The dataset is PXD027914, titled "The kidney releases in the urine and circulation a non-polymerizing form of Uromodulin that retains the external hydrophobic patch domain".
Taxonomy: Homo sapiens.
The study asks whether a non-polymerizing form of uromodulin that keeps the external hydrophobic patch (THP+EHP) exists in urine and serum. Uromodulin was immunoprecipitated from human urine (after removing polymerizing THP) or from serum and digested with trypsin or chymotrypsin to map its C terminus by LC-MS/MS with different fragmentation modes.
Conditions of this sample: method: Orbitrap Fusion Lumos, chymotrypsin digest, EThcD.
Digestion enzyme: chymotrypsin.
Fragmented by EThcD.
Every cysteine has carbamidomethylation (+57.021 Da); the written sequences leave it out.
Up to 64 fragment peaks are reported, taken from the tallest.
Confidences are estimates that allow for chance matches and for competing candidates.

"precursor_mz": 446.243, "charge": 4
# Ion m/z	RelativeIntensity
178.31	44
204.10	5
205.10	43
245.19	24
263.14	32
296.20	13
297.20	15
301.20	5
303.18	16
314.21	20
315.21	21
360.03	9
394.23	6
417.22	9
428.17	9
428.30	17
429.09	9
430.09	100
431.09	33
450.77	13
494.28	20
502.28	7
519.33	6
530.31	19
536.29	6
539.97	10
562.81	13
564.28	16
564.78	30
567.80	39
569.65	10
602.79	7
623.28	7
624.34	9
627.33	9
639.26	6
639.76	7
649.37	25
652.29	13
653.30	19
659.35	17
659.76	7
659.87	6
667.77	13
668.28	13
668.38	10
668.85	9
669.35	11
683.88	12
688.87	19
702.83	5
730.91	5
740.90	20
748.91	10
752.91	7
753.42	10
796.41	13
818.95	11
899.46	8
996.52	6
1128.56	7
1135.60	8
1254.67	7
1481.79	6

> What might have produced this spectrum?
ERNIEKISM(+15.99)LEKIY [very strong]

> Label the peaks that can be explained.
c2 303.18, c6(2+) 394.23, c3 417.22, c7(2+) 450.77, c8(2+) 494.28, c12(3+) 502.28, c4 530.31, z4 536.29, c13(3+) 539.97, z9(2+) 562.81, c9(2+) 567.80, c10(2+) 624.34, z10(2+) 627.33, z5 649.37, c5 659.35, z11(2+) 683.88, c11(2+) 688.87, z12(2+) 740.90, y12(2+) 748.91, c12(2+) 752.91, c12(2+) isotope 753.42, z6 796.41, z13(2+) 818.95, y7 899.46, z8 996.52, z10+1 1254.67, z12+1 1481.79

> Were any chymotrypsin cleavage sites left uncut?
Uncut after L10; total 1.

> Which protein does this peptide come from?
Prothrombin (F2, P00734), residues 435 to 448.

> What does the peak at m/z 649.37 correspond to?
It is z5 at m/z 649.37: the last 5 residues (LEKIY), charge 1+.